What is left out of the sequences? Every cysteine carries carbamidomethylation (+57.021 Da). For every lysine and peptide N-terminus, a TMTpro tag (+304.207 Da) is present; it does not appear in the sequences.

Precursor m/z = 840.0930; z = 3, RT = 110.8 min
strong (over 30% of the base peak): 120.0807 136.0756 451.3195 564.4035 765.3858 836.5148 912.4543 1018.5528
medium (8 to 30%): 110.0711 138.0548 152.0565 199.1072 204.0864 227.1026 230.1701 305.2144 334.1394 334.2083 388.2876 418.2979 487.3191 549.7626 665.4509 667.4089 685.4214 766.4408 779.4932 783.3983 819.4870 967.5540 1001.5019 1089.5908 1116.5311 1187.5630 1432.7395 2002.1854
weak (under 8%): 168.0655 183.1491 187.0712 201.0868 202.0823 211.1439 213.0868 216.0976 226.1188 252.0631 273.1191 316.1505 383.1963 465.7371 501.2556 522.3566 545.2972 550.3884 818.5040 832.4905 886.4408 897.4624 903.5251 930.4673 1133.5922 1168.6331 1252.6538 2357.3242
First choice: IS[Phospho]PTFADAYSNMGNTLK
Match confidence: near certain, 99%
Modifications: phosphorylation on S2
Chemical formula: C96[13C]14H175N22[15N]4O36PS
Protein match: UDP-N-acetylglucosamine--peptide N-acetylglucosaminyltransferase 110 kDa subunit (Ogt, P56558)
Species: Rattus norvegicus
Stretches of unproven order: S2-T4, S10-N11
Annotation: 451.32 (y1), 564.40 (y2), 665.45 (y3), 779.49 (y4), 836.51 (y5), 967.55 (y6), 1168.63 (y8), 418.30 (b1), 783.40 (b4), 930.47 (b5), 1001.50 (b6), 1116.53 (b7), 1187.56 (b8), 818.50 (y5-H2O), 819.49 (y5-NH3), 487.32 (b2-H3PO4), 685.42 (b4-H3PO4), 765.39 (b4-H2O), 832.49 (b5-H3PO4), 912.45 (b5-H2O), 903.53 (b6-H3PO4), 1018.55 (b7-H3PO4), 1089.59 (b8-H3PO4), 1252.65 (b9-H3PO4), 187.07 (internal AD), 199.11 (internal PT), 202.08 (internal SN), 216.10 (internal NT), 273.12 (internal GNT), 334.14 (internal FAD), 120.08 (imm F), 136.08 (imm Y), 305.21 (tag ion)

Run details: The analysed material came from Rattus norvegicus. The digest was prepared with trypsin. Tandem mass spectra were obtained on Q Exactive HF.